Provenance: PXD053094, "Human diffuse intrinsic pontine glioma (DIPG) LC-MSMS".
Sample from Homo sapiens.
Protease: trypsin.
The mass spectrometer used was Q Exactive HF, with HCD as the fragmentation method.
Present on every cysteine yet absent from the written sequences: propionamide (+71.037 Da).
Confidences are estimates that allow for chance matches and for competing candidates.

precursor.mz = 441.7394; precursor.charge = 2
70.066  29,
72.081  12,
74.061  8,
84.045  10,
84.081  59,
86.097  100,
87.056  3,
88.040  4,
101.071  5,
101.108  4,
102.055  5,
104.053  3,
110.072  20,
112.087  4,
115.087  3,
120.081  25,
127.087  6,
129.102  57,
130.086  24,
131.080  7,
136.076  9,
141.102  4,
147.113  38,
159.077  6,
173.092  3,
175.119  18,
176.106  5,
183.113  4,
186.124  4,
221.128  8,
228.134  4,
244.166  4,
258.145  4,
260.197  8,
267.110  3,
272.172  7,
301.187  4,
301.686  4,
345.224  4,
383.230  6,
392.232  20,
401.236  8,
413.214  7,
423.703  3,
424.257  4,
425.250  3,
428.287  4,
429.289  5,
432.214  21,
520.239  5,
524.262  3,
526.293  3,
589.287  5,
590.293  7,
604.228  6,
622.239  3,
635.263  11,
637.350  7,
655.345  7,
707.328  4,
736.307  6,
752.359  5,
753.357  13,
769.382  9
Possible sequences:
#1 INELHEK (95%)
Formula: C38H63N11O13
Monoisotopic mass: 881.4607 Da
Precursor mass error: +4.0 ppm
Explained intensity: 52%
Bonds covered: 5 of 6
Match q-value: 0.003
Protein: Serine protease FAM111B (FAM111B, Q6SJ93)
Location: 201-207
Species: Homo sapiens
Precursor neutral mass: 881.464 Da
Identified fragments: 147.113 (y1 +K), 413.214 (y3 +HE), 526.293 (y4 +L), 655.345 (y5 +E), 769.382 (y6 +N), 228.134 (b2 +IN), 129.102 (y1-H2O), 130.086 (y1-NH3), 258.145 (y2-H2O), 752.359 (y6-NH3), 590.293 (b5-NH3), 84.045 (imm. E-H2O), 84.081 (imm. K-NH3), 86.097 (imm. L/I), 87.056 (imm. N), 101.108 (imm. K), 102.055 (imm. E), 110.072 (imm. H)